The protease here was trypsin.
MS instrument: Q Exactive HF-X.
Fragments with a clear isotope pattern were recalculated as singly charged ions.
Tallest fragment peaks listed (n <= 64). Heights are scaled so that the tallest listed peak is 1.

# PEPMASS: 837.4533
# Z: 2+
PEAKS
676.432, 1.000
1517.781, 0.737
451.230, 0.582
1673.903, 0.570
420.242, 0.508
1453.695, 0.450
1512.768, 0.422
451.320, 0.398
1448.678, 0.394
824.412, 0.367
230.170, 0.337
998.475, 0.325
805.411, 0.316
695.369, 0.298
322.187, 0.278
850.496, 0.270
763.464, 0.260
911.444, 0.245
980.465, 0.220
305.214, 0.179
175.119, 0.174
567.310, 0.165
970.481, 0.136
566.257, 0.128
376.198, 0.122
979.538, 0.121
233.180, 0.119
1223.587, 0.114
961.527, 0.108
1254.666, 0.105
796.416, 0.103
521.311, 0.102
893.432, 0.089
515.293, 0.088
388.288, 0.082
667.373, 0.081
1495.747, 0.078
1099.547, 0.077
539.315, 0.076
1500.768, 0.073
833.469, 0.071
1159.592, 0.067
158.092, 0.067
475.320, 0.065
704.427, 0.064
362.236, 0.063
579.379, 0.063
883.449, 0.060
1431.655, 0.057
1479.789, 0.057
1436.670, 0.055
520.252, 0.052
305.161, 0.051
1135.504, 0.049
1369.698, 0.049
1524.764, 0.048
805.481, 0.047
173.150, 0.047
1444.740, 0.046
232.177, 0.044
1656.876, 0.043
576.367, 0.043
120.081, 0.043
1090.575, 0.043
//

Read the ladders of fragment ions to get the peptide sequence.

Precursor m/z = 837.4533, charge = 2+, neutral mass = 1672.892 Da.

y ladder, starting at 19.018 for water plus a proton, read from the C-terminus:
y1 451.320: +432.302 = K(+304.21)
y2 579.379: +128.059 = Q
y3 676.432: +97.053 = P
y4 763.464: +87.032 = S
y5 850.496: +87.032 = S
y6 979.538: +129.042 = E
y8 1254.666: +275.128 = tentatively F + Q, order unknown
Step from the final y ion to the whole peptide (MH+): 419.23 = D with the terminal +304.21

Stepping through the b ions from the N-terminus, beginning from a proton (1.007):
b1 420.242: +419.235 = D with the terminal +304.21
b2 567.310: +147.068 = F
b3 695.369: +128.059 = Q
b4 824.412: +129.043 = E
b5 911.444: +87.032 = S
b6 998.475: +87.031 = S
b8 1223.587: +225.112 = tentatively P + Q, order unknown
From the end of the b ladder to the whole peptide (MH+, less water): 432.30 = K(+304.21)

So the match is [TMTpro]-DFQESSPQK[TMTpro], and its mass works out to 1672.892 Da.

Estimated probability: 99%
Peak identities:
  120.081 immonium F
  305.214 cleaved tag
  420.242 b1
  451.320 y1
  539.315 a2
  567.310 b2
  579.379 y2
  667.373 a3
  676.432 y3
  695.369 b3
  763.464 y4
  796.416 a4
  824.412 b4
  833.469 y5-NH3
  850.496 y5
  883.449 a5
  893.432 b5-H2O
  911.444 b5
  961.527 y6-H2O
  970.481 a6
  979.538 y6
  980.465 b6-H2O
  998.475 b6
  1090.575 y7-NH3
  1223.587 b8
  1254.666 y8
  1673.903 precursor